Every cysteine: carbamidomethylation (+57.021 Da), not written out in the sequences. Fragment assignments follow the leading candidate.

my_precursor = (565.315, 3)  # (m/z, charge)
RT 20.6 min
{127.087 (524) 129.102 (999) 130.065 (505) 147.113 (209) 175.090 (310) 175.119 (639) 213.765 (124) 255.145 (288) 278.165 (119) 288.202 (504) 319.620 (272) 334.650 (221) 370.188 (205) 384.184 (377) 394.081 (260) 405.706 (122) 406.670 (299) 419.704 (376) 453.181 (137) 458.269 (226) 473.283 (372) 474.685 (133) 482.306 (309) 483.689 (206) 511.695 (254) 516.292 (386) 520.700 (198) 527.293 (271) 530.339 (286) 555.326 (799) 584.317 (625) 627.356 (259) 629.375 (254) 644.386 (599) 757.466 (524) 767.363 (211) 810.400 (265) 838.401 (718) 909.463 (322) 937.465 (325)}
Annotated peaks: y1 = 147.11 | y5 = 530.34 | y6 = 644.39 | y7 = 757.47 | b6(2+) = 334.65 | b7 = 767.36 | b7(2+) = 384.18 | b8 = 838.40 | b8(2+) = 419.70 | b9 = 937.47 | y1-H2O = 129.10 | y6-NH3 = 627.36 | a2 = 175.09 | a8 = 810.40
Rank 1: AMGHRDVAVLNGGLRK (0.90)
Theoretical neutral mass: 1692.9206 Da | Backbone bonds with an ion: 7 of 15 | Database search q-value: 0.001 | Observed mass: 1692.923 Da

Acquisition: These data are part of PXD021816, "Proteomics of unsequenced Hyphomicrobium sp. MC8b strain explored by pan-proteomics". Origin (species): Hyphomicrobium sp. MC8b. Recorded for this sample: strain: MC8b; material: cells; medium: mineral minimal medium; time: exponential phase; genome: PRJEB40967. Cleaved with trypsin. Mass spectrometer: Q Exactive HF.